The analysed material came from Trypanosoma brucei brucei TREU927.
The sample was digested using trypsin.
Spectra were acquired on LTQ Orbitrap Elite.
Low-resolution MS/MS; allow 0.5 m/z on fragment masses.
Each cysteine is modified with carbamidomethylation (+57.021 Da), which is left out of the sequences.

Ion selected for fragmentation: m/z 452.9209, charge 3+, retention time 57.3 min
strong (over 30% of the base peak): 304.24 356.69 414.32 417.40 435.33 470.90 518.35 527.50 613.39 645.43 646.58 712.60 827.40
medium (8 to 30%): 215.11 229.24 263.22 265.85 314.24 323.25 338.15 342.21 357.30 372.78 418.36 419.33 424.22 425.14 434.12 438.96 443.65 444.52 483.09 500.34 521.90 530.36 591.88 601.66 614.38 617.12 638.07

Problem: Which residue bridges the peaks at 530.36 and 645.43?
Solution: They sit 115.07 apart, and that matches aspartate (D) (residue mass 115.03).

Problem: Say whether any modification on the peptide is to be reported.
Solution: No, nothing to report.

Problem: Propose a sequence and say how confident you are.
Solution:
  RLDDLVDLLER (0.99)

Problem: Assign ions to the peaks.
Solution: y4^2 = 265.85, y2 = 304.24, y5^2 = 323.25, b6^2 = 356.69, y6^2 = 372.78, b7^2 = 414.32, y3 = 417.40, y3 isotope = 418.36, b8^2 = 470.90, b4 = 500.34, b9-18^2 = 518.35, b9^2 = 527.50, y4 = 530.36, b10^2 or y10-18^2 = 591.88, b5 = 613.39, b5 isotope = 614.38, y5 = 645.43, y5 isotope = 646.58, b6 = 712.60, b7 = 827.40

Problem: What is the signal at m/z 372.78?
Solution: m/z 372.78 = y6^2; the last 6 residues (VDLLER), charge 2+.